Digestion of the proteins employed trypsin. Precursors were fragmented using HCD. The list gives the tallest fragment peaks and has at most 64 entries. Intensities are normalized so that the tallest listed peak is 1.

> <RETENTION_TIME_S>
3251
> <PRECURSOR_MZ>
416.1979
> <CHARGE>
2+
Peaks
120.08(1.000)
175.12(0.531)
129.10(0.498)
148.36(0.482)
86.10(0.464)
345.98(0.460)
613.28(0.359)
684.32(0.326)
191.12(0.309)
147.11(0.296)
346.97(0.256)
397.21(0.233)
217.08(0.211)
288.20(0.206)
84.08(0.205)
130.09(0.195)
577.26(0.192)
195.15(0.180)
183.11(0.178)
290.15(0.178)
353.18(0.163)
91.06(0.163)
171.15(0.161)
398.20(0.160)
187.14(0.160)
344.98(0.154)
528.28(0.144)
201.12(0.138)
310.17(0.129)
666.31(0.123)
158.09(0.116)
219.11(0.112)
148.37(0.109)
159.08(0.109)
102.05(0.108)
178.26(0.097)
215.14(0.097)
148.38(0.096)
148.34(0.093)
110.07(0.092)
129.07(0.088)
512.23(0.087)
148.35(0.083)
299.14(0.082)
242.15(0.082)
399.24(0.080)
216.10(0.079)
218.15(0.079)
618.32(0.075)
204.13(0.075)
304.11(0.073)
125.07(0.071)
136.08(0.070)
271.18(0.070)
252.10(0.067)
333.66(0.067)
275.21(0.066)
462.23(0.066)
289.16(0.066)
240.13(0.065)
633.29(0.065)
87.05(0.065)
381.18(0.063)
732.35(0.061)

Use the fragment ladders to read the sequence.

Neutral mass 830.381 Da (precursor m/z 416.1979, 2+).

y series read C-terminus first; origin at water plus a proton (19.018):
y1 147.11: +128.09 = K
y2 310.17: +163.06 = Y
y3 397.21: +87.04 = S
y4 512.23: +115.02 = D
y5 613.28: +101.05 = T
y6 684.32: +71.04 = A
What is left from the last y ion to MH+: 147.07 = F

The matched peptide is FATDSYK, calculated mass 830.381 Da.

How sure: secure
Marked peaks: {"84.08": "Imm-K-NH3", "120.08": "Imm-F", "129.10": "y1-H2O", "130.09": "y1-NH3", "136.08": "Imm-Y", "147.11": "y1", "191.12": "a2", "219.11": "b2", "304.11": "int(TDS)", "310.17": "y2", "333.66": "y6-H2O 2+", "397.21": "y3", "512.23": "y4", "613.28": "y5", "666.31": "y6-H2O", "684.32": "y6"}